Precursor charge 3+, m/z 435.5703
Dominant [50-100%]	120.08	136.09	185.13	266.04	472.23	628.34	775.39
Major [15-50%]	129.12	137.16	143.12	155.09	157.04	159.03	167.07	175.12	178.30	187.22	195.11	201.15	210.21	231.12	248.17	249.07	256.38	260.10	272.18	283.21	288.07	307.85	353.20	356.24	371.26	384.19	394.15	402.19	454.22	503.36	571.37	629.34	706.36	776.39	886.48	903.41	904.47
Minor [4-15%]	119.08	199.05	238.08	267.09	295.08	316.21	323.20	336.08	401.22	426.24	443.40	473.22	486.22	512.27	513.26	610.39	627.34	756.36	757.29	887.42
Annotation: 120.08 is Imm-F; 159.03 is Imm-W; 167.07 is y1-H2O+; 185.13 is y1+; 248.17 is b3-NH3+; 266.04 is b5++; 353.20 is y2-H2O+; 371.26 is y2+; 384.19 is b4-H2O+; 402.19 is b4+; 454.22 is y3-H2O+; 472.23 is y3+; 473.22 is y3+ 13C; 571.37 is y4+; 628.34 is y5+; 629.34 is y5+ 13C; 775.39 is y6+; 776.39 is y6+ 13C; 903.41 is y7+; 904.47 is y7+ 13C
Sequences that fit:
1. K(+8.01)AGHQFGVTWR(+10.01)	0.99
Formula: C47[13C]12H87N13[15N]6O14; Precursor error: -1.1 ppm; Intensity explained: 46%; Bond coverage: 7 of 10; From protein: Small ribosomal subunit protein mS39 (PTCD3, Q96EY7)

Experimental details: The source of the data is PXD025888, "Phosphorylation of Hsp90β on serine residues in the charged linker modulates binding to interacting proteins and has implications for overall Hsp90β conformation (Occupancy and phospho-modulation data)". Sampled organism(s): Homo sapiens. Measured on Orbitrap Fusion. Expect fragment mass errors of up to 0.5 m/z.